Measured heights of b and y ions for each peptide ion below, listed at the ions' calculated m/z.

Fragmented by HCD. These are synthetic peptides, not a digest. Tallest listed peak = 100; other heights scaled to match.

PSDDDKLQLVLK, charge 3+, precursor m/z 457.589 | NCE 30
147.1128 80 y1; 185.0921 28 b2; 260.1969 49 y2; 359.2653 14 y3; 415.1460 25 b4;
472.3493 23 y4; 478.8106 28 y8^2+; 506.7509 25 b9^2+; 530.1729 17 b5; 556.2852 23 b10^2+;
600.4079 22 y5; 637.3535 100 y11^2+; 713.4920 26 y6

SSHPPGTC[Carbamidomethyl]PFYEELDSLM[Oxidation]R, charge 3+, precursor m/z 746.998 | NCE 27
175.1190 19 y1; 312.1302 11 b3; 322.1544 10 y2; 412.6714 9 b8^2+; 435.2384 7 y3;
461.1978 22 b9^2+; 522.2704 33 y4; 534.7320 43 b10^2+; 616.2637 37 b11^2+; 637.2974 100 y5;
664.3049 7 b7; 680.7850 28 b12^2+; 708.3292 36 y11^2+; 745.3063 23 b13^2+; 750.3815 62 y6;
801.8483 8 b14^2+; 824.3356 71 b8; 879.4241 60 y7; 1008.4666 76 y8; 1068.4568 61 b10;
1171.5299 47 y9; 1231.5200 13 b11; 1318.5984 9 y10

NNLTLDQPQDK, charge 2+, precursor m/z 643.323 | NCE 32
147.1128 6 y1; 229.0931 93 b2; 262.1397 12 y2; 342.1772 34 b3; 390.1983 4 y3;
422.2140 1 y7^2+; 443.2249 8 b4; 472.7378 1 y8^2+; 487.2511 100 y4; 529.2798 1 y9^2+;
556.3090 1 b5; 615.3097 20 y5; 671.3359 1 b6; 730.3366 32 y6; 843.4207 35 y7;
944.4683 58 y8; 1057.5524 17 y9; 1171.5953 1 y10

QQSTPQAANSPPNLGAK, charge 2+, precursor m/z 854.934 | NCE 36
147.1128 7 y1; 218.1499 4 y2; 257.1244 15 b2; 275.1714 14 y3; 344.1565 7 b3;
388.2554 11 y4; 445.2041 2 b4; 502.2984 5 y5; 542.2569 1 b5; 584.3094 1 y12^2+;
599.3511 19 y6; 632.8359 5 y13^2+; 670.3155 1 b6; 696.4039 100 y7; 783.4359 21 y8;
812.3897 1 b8; 897.4789 11 y9; 968.5160 13 y10; 1013.4647 1 b10; 1039.5531 13 y11;
1167.6117 2 y12; 1264.6644 19 y13; 1365.7122 1 y14; 1434.6971 1 b14; 1452.7441 2 y15

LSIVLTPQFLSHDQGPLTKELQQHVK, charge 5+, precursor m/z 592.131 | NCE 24
147.1128 6 y1; 201.1234 24 b2; 246.1812 2 y2; 314.2074 20 b3; 413.2758 24 b4;
440.9260 1 y11^3+; 441.2456 3 y7^2+; 511.2987 2 y4; 526.3599 10 b5; 586.6479 7 y15^3+;
615.6586 13 y16^3+; 627.4076 6 b6; 639.3573 2 y5; 653.3533 21 y17^3+; 660.8853 3 y11^2+;
689.3961 5 y12^2+; 702.3761 64 y18^3+; 726.3983 3 b13^2+; 745.0623 14 y19^3+; 753.4254 6 y13^2+;
777.4132 100 y20^3+; 810.9388 6 y14^2+; 811.0958 19 y21^3+; 848.7905 14 y22^3+; 879.4683 4 y15^2+;
881.4839 3 y7; 881.8133 8 y23^3+; 922.9843 3 y16^2+

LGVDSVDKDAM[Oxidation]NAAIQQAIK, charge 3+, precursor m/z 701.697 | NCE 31
147.1128 46 y1; 171.1128 53 b2; 260.1969 18 y2; 270.1812 26 b3; 294.1792 8 y5^2+;
331.2340 17 y3; 385.2082 32 b4; 459.2926 18 y4; 587.3511 47 y5; 631.2901 19 b12^2+;
645.3295 14 y12^2+; 700.4352 61 y6; 766.8905 36 y14^2+; 771.4723 100 y7; 816.4247 28 y15^2+;
842.5094 26 y8; 859.9407 54 y16^2+; 917.4542 81 y17^2+; 956.5524 30 y9; 966.9884 41 y18^2+;
995.4991 55 y19^2+; 1000.4946 12 b10; 1174.6249 14 y11

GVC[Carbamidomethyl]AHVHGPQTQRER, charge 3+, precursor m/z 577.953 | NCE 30
157.0972 6 b2; 175.1190 17 y1; 317.1278 18 b3; 457.7438 6 y7^2+; 486.2545 46 y8^2+;
525.2238 17 b5; 554.7839 95 y9^2+; 604.3182 57 y10^2+; 624.2922 7 b6; 672.8476 66 y11^2+;
708.3661 61 y12^2+; 779.3706 9 b14^2+; 788.3815 100 y13^2+

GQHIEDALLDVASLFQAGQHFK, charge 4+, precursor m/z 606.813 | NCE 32
147.1128 18 y1; 187.1044 22 y4^3+; 283.1401 11 b5^2+; 431.2401 15 y3; 481.7458 18 y8^2+;
538.2878 13 y9^2+; 546.7697 27 b10^2+; 581.8038 27 y10^2+; 616.3202 31 y5; 617.3224 58 y11^2+;
666.8566 29 y12^2+; 687.3573 38 y6; 724.3701 33 y13^2+; 751.3369 100 b7; 780.9121 21 y14^2+;
815.4158 36 y7; 864.4210 91 b8; 962.4843 46 y8; 1092.5320 24 b10; 1162.6003 17 y10

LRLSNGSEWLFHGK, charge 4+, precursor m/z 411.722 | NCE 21
147.1128 26 y1; 201.1201 7 y5^3+; 204.1343 16 y2; 235.6579 5 b4^2+; 244.6344 13 y4^2+;
270.1924 21 b2; 292.6794 7 b5^2+; 301.1765 17 y5^2+; 335.1714 7 y8^3+; 341.1932 25 y3;
354.1785 5 y9^3+; 383.2765 18 b3; 394.2161 100 y6^2+; 458.7374 44 y7^2+; 470.3085 45 b4;
488.2616 77 y4; 502.2534 43 y8^2+; 522.2671 7 b9^2+; 530.7642 69 y9^2+; 584.3515 26 b5;
587.7856 8 y10^2+; 601.3456 48 y5; 641.3729 22 b6; 787.4250 26 y6; 857.4476 6 b8

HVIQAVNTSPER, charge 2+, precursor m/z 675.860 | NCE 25
175.1190 4 y1; 237.1346 100 b2; 350.2187 21 b3; 401.2143 8 y3; 478.2773 11 b4;
488.2463 5 y4; 501.2542 1 y9^2+; 549.3143 10 b5; 557.7962 1 y10^2+; 589.2940 4 y5;
607.3304 2 y11^2+; 648.3828 8 b6; 703.3369 14 y6; 762.4257 2 b7; 802.4053 12 y7;
863.4734 3 b8; 873.4424 16 y8; 950.5054 3 b9; 1001.5010 25 y9; 1114.5851 87 y10;
1176.6007 2 b11; 1213.6536 9 y11

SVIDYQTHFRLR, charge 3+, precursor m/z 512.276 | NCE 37
175.1190 18 y1; 187.1077 21 b2; 288.2030 5 y2; 300.1918 1 b3; 364.7194 5 y5^2+;
415.2432 5 y6^2+; 444.3041 2 y3; 479.2725 8 y7^2+; 560.8041 100 y8^2+; 591.3726 4 y4;
618.3176 57 y9^2+; 674.8597 70 y10^2+; 724.3939 2 y11^2+; 728.4315 3 y5; 829.4791 5 y6;
957.5377 1 y7; 1120.6011 1 y8; 1235.6279 1 y9

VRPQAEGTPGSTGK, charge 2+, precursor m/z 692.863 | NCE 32
147.1128 32 y1; 204.1343 63 y2; 256.1768 40 b2; 305.1819 49 y3; 392.2140 16 y4;
420.2221 3 b8^2+; 449.2354 7 y5; 481.2881 4 b4; 546.2882 100 y6; 552.3253 6 b5;
565.2778 20 y12^2+; 643.3284 4 y13^2+; 647.3359 7 y7; 681.3679 16 b6; 704.3574 15 y8;
738.3893 9 b7; 833.4000 5 y9; 839.4370 96 b8; 904.4371 5 y10; 993.5112 23 b10;
1080.5432 25 b11; 1129.5483 32 y12; 1181.5909 22 b12; 1238.6124 21 b13

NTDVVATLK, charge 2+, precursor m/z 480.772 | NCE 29
147.1128 18 y1; 216.0979 48 b2; 260.1969 16 y2; 266.1787 1 y5^2+; 315.7129 1 y6^2+;
331.1248 14 b3; 361.2445 23 y3; 423.7502 2 y8^2+; 430.1932 3 b4; 432.2816 52 y4;
531.3501 78 y5; 630.4185 55 y6; 745.4454 100 y7; 846.4931 15 y8

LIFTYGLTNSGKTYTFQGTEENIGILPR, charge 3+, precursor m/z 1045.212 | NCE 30
175.1190 39 y1; 227.1754 85 b2; 272.1717 69 y2; 374.2438 20 b3; 385.2558 92 y3;
475.2915 7 b4; 498.3398 7 y4; 555.3613 70 y5; 668.4454 7 y6; 695.3763 8 b6;
782.4883 34 y7; 911.5309 28 y8; 1040.5735 34 y9; 1141.6212 29 y10; 1163.5873 18 y21^2+;
1198.6426 100 y11; 1248.6401 28 y23^2+; 1326.7012 34 y12; 1380.6956 8 y25^2+; 1473.7697 22 y13;
1574.8173 7 y14